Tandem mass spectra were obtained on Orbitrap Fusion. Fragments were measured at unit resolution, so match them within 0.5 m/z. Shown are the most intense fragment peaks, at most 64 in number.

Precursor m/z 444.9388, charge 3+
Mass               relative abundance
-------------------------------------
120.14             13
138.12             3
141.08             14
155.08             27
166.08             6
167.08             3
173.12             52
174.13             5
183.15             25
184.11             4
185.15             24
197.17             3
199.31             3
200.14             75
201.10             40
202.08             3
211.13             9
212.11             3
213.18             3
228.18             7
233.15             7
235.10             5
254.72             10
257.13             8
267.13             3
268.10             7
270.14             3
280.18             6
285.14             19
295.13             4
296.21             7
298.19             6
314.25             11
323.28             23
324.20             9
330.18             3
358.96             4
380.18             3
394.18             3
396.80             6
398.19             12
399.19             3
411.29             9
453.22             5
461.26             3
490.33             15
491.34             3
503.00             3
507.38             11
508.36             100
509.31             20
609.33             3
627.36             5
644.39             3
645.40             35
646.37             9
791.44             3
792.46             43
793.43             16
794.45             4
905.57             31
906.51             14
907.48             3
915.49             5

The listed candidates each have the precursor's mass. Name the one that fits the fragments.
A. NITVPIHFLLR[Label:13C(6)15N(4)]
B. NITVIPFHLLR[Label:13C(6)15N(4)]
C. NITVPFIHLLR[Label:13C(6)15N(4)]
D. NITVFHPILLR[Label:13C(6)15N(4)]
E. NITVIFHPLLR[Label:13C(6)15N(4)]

Which one? E, NITVIFHPLLR[Label:13C(6)15N(4)]. A count of matched b and y ions gives 9 for A, 10 for B, 8 for C, 9 for D and 14 for E.

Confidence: very high
Fragment assignments: 508.36 is y4; 200.14 is a2; 792.46 is y6; 645.40 is y5; 905.57 is y7; 185.15 is y1; 323.28 is y5(2+); 509.31 is y4 isotope; 793.43 is y6 isotope; 490.33 is y4-H2O; 906.51 is y7 isotope; 120.14 is imm(F); 254.72 is y4(2+); 211.13 is b2-NH3; 646.37 is y5 isotope; 411.29 is y3; 228.18 is b2; 280.18 is y2-H2O; 298.19 is y2; 396.80 is y6(2+); 503.00 is y8(2+)